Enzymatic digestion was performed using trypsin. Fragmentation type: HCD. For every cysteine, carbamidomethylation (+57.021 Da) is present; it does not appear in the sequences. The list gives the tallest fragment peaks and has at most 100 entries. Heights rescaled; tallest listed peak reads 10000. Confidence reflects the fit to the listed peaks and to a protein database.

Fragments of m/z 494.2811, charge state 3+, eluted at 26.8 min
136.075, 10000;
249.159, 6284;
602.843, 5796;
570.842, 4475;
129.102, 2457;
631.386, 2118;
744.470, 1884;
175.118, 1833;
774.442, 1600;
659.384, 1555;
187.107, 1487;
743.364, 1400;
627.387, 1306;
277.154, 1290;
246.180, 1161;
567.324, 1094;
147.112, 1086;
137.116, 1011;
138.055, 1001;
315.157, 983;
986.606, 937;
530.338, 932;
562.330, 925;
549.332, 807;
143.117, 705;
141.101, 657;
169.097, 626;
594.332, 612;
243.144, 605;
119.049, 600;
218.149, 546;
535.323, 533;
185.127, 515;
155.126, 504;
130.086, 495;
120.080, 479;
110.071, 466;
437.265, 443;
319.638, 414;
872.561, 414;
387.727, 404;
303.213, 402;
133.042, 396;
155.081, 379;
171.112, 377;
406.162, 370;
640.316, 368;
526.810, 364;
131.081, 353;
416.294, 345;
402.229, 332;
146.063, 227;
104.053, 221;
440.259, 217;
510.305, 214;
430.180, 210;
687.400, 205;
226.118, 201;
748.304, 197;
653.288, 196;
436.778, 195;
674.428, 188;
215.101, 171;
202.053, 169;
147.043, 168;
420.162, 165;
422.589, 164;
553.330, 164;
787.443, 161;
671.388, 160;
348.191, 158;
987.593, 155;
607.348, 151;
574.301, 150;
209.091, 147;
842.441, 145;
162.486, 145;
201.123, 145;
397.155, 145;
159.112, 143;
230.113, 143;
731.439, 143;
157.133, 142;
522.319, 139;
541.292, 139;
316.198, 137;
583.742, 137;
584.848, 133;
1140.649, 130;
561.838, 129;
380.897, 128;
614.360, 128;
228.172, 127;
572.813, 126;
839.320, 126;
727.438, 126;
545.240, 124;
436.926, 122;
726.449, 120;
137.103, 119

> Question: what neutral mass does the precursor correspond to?
1479.821 Da; that is (m/z − 1.00728) times 3.

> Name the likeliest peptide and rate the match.
YLAM[Oxidation]NKLTNIKR
Chance of being right: 0.99

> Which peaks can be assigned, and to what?
imm. Y 136.075, a(2) 249.159, y(10)²⁺ 602.843, y(10)-CH4SO²⁺ 570.842, y(5) 631.386, y(6) 744.470, y(1) 175.118, y(11)²⁺ 659.384, y(11)-CH4SO²⁺ 627.387, b(2) 277.154, y(9)²⁺ 567.324, y(8) 986.606, y(4) 530.338, y(10)-NH3²⁺ 594.332, int(NK) 243.144, y(9)-CH4SO²⁺ 535.323, int(LA) 185.127, y(7) 872.561, y(2) 303.213, y(3) 416.294, y(10)³⁺ 402.229, imm. M 104.053, b(3) 348.191, int(LA-CO) 157.133, y(5)²⁺ 316.198, y(5)-NH3 614.360, y(6)-NH3 727.438